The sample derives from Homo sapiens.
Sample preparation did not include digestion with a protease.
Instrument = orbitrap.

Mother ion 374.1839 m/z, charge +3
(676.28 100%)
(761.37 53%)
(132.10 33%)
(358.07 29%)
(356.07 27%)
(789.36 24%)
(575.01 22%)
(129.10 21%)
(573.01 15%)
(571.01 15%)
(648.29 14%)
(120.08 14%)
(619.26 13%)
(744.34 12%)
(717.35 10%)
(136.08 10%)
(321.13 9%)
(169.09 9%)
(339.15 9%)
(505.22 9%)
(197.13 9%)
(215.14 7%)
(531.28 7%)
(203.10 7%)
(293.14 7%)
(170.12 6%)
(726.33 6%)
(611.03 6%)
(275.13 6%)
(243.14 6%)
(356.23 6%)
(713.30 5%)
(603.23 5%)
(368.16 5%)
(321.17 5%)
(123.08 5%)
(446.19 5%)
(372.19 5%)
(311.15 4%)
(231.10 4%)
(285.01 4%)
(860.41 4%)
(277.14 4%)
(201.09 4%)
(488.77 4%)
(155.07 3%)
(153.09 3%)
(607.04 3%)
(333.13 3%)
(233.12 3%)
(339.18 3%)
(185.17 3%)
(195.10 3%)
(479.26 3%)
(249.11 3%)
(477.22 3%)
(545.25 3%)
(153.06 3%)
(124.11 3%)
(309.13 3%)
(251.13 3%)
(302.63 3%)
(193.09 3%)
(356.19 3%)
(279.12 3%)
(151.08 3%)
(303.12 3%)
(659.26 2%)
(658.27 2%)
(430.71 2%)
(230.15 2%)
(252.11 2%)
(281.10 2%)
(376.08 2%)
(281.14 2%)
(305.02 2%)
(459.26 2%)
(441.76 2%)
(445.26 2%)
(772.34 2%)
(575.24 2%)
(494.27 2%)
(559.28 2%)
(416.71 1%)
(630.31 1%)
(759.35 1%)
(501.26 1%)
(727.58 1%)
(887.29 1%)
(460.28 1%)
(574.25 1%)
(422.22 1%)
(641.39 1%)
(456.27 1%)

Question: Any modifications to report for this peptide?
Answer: Negative.

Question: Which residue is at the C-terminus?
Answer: Leucine or isoleucine, symbol L/I.

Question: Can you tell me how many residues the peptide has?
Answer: 10 residues.

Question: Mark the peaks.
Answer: 132.10 -> y1 +L, 231.10 -> b2 +TE, 368.16 -> b3 +H, 505.22 -> b4 +H, 619.26 -> b5 +N, 676.28 -> b6 +G, 789.36 -> b7 +I, 860.41 -> b8 +A, 430.71 -> b8²⁺, 243.14 -> y2-H2O, 658.27 -> b6-H2O, 659.26 -> b6-NH3, 772.34 -> b7-NH3, 203.10 -> a2, 477.22 -> a4, 648.29 -> a6, 309.13 -> int(HNG), 422.22 -> int(HNGI), 446.19 -> int(HHNG)

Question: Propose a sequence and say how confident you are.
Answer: TEHHNGIAEL, 0.99

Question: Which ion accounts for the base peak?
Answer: At m/z 676.28 the ion is b6, which denotes the first 6 residues (TEHHNG), charge 1+.

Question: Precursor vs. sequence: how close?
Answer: Against the calculated m/z of 374.1842, the error is -0.9 ppm.